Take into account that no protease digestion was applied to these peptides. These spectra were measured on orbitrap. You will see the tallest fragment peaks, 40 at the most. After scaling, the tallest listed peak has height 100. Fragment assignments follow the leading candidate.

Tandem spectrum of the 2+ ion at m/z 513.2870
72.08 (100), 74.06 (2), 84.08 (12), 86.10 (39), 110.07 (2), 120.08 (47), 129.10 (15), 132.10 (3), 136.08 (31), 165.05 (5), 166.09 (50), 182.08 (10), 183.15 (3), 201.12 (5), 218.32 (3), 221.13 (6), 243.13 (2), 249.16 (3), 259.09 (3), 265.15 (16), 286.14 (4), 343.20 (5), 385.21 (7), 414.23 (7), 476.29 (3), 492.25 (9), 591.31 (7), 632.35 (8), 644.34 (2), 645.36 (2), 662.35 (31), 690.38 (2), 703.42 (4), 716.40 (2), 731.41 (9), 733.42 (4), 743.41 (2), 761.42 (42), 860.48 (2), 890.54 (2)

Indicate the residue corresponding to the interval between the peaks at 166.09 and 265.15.
Gap 99.06: valine (V), residue mass 99.07.

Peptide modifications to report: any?
Nope.

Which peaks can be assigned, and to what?
72.08 imm V, 74.06 a1, 84.08 imm K-NH3, 120.08 imm F, 166.09 y1, 221.13 a2, 265.15 y2, 286.14 int DVA, 343.20 int KDV, 385.21 int DVAV, 414.23 int KDVA, 492.25 b4, 591.31 b5, 644.34 b6-H2O, 662.35 b6, 733.42 a7, 743.41 b7-H2O, 761.42 b7, 860.48 b8

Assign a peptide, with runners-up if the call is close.
TFKDVAVVF (confidence 0.95)

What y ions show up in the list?
y1 and y2.

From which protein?
Zinc finger protein 112 (ZNF112, Q9UJU3), residues 9 to 17; number of other genes with the same peptide: 11.

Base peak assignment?
m/z: 72.08 | Ion: imm V | Description: the immonium ion of valine

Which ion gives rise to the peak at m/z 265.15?
Identity of m/z 265.15: y2 - the last 2 residues (VF), charge 1+.